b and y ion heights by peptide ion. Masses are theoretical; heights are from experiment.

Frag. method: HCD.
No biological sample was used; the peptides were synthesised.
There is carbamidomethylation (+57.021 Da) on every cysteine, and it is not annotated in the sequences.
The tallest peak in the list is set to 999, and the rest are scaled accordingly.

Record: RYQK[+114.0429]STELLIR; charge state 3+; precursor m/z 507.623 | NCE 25
175.119 130 y1
257.689 30 y4^2+
288.203 250 y2
320.172 90 b2
345.688 300 b4^2+
372.734 80 y6^2+
389.204 210 b5^2+
401.287 559 y3
416.250 10 y7^2+
439.728 150 b6^2+
448.230 589 b3
504.249 260 b7^2+
514.371 999 y4
537.319 160 y8^2+
560.791 170 b8^2+
601.349 10 y9^2+
617.333 90 b9^2+
643.414 999 y5
673.875 30 b10^2+
690.368 180 b4
744.461 669 y6
777.400 140 b5
831.493 420 y7
878.448 50 b6
1007.490 40 b7
1073.631 10 y8

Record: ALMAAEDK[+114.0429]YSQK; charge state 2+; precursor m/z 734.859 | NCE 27
147.113 280 y1
185.128 579 b2
275.171 120 y2
316.169 460 b3
362.203 280 y3
387.206 270 b4
458.243 80 b5
525.267 190 y4
541.759 80 y8^2+
577.278 270 y9^2+
642.798 769 y10^2+
699.340 150 y11^2+
767.405 240 y5
882.432 400 y6
1011.474 749 y7
1082.511 999 y8
1153.548 879 y9
1284.589 619 y10

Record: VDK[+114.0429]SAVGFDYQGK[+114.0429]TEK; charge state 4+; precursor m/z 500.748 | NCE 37
147.113 200 y1
215.103 130 b2
229.124 30 b3^2+
276.155 80 y2
310.174 20 y4^2+
338.685 20 y5^2+
377.203 360 y3
402.714 20 y6^2+
457.241 120 b3
484.246 60 y7^2+
517.251 30 b9^2+
541.759 20 y8^2+
615.310 330 b5
619.341 230 y4
643.804 20 y10^2+
676.362 999 y5
714.378 50 b6
771.400 40 b7
804.421 290 y6
967.484 230 y7
1033.495 10 b9
1082.511 270 y8
1229.580 20 y9
1286.601 40 y10

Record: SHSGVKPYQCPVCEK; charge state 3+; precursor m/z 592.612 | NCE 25
147.113 100 y1
225.098 519 b2
276.155 30 y2
312.130 70 b3
428.719 20 b8^2+
436.186 50 y3
468.220 60 b5
492.749 30 b9^2+
535.254 40 y4
542.234 30 y8^2+
572.764 100 b10^2+
590.760 80 y9^2+
632.307 130 y5
654.807 50 y10^2+
670.824 30 b12^2+
704.342 60 y11^2+
732.852 220 y12^2+
750.840 30 b13^2+
776.368 999 y13^2+
792.338 90 y6
815.361 40 b14^2+
920.396 30 y7
1083.460 20 y8
1180.513 100 y9

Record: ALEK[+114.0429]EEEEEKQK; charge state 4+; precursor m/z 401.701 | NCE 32
147.113 689 y1
185.128 979 b2
202.137 60 y3^2+
266.658 210 y4^2+
275.171 519 y2
314.171 60 b3
331.179 140 y5^2+
395.701 260 y6^2+
403.266 729 y3
430.877 80 y9^3+
460.222 240 y7^2+
511.586 70 y11^3+
524.743 410 y8^2+
532.309 779 y4
645.812 210 y9^2+
661.352 999 y5
710.334 160 y10^2+
790.394 470 y6
919.437 350 y7
1048.479 380 y8

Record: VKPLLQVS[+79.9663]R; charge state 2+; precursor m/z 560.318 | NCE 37
175.119 889 y1
228.171 969 b2
342.117 90 y2
682.328 260 y5
892.465 999 y7

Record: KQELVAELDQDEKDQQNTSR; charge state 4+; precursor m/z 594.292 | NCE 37
175.119 340 y1
257.161 180 b2
262.151 290 y2
335.200 50 b6^2+
363.199 390 y3
369.179 50 y9^3+
386.203 200 b3
399.721 30 b7^2+
477.242 669 y4
488.744 330 y8^2+
499.287 609 b4
553.265 330 y9^2+
598.356 879 b5
605.300 500 y5
610.779 500 y10^2+
669.393 709 b6
674.808 280 y11^2+
732.321 749 y12^2+
733.359 839 y6
788.864 260 y13^2+
798.436 869 b7
848.386 999 y7
853.385 80 y14^2+
888.903 60 y15^2+
911.520 70 b8
976.481 330 y8
1026.547 50 b9
1105.523 150 y9
1220.550 160 y10

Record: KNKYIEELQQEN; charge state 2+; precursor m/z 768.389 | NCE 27
133.061 421 y1
243.145 158 b2
262.103 158 y2
371.240 210 b3
390.162 421 y3
509.782 53 b8^2+
518.221 158 y4
534.303 263 b4
573.811 158 b9^2+
631.305 105 y5
637.841 421 b10^2+
647.388 526 b5
702.362 999 b11^2+
776.430 368 b6
889.390 158 y7
905.473 315 b7
1018.557 526 b8
1146.615 421 b9
1274.674 158 b10

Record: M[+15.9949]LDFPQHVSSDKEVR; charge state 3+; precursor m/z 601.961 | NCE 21
261.127 250 b2
274.187 125 y2
376.154 125 b3
641.331 624 y11^2+
714.865 500 y12^2+
772.379 999 y13^2+

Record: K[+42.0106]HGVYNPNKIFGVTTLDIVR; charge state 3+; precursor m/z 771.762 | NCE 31
175.119 80 y1
308.172 480 b2
365.193 90 b3
371.188 20 b6^2+
387.271 140 y3
464.262 120 b4
502.298 20 y4
540.783 20 b9^2+
597.325 250 b10^2+
615.382 50 y5
627.325 140 b5
670.859 50 b11^2+
681.411 20 y12^2+
699.370 20 b12^2+
716.430 80 y6
741.368 609 b6
786.959 60 y14^2+
817.478 300 y7
838.421 20 b7
916.546 130 y8
925.512 30 y16^2+
952.464 160 b8
973.568 589 y9
975.046 20 y17^2+
1003.557 180 y18^2+
1080.558 30 b9
1120.636 999 y10
1233.720 340 y11
1361.815 20 y12
1572.911 20 y14